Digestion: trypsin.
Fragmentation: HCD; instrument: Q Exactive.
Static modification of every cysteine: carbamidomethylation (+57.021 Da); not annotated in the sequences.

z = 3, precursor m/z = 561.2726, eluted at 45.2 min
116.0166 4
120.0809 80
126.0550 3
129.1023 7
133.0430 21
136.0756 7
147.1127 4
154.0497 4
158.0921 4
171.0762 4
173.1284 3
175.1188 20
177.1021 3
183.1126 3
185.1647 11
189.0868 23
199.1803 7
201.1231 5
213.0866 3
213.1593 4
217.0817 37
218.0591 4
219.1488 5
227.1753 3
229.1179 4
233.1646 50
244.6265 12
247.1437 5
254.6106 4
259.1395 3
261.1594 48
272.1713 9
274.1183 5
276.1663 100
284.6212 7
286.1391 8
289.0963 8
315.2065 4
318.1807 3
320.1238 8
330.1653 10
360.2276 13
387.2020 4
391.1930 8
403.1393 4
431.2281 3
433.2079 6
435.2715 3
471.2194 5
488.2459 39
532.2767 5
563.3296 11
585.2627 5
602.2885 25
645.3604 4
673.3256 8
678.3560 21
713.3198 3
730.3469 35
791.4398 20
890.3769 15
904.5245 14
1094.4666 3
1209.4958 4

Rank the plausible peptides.
LFVIDGFCGANPDTR
P(correct): 99%

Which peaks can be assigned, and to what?
120.0809 [immonium F]; 133.0430 [immonium C(cam)]; 158.0921 [y1-NH3]; 175.1188 [y1]; 185.1647 [int(VI-CO)]; 189.0868 [int(DT-CO)]; 201.1231 [int(ID-CO)]; 213.0866 [int(PD)]; 213.1593 [int(VI)]; 217.0817 [int(DT)]; 218.0591 [int(CG)]; 219.1488 [int(FV-CO)]; 229.1179 [int(ID)]; 233.1646 [a2]; 244.6265 [y4++]; 247.1437 [int(FV)]; 259.1395 [y2-NH3]; 261.1594 [b2]; 276.1663 [y2]; 286.1391 [int(IDG)]; 289.0963 [int(CGA)]; 320.1238 [int(DGF)]; 360.2276 [b3]; 391.1930 [y3]; 403.1393 [int(CGAN)]; 433.2079 [int(IDGF)]; 471.2194 [y4-NH3]; 488.2459 [y4]; 585.2627 [y5-NH3]; 602.2885 [y5]; 645.3604 [b6]; 673.3256 [y6]; 713.3198 [y7-NH3]; 730.3469 [y7]; 890.3769 [y8]; 1094.4666 [y10]; 1209.4958 [y11]

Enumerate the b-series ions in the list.
b2, b3 and b6.

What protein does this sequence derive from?
Phosphoenolpyruvate carboxykinase (ATP) (pckA, B6EGP7), residues 118 to 132.

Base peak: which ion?
The peak at m/z 276.1663 comes from y2, that is, the last 2 residues (TR), charge 1+.

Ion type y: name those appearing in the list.
y1, y2, y3, y4, y5, y6, y7, y8, y10 and y11.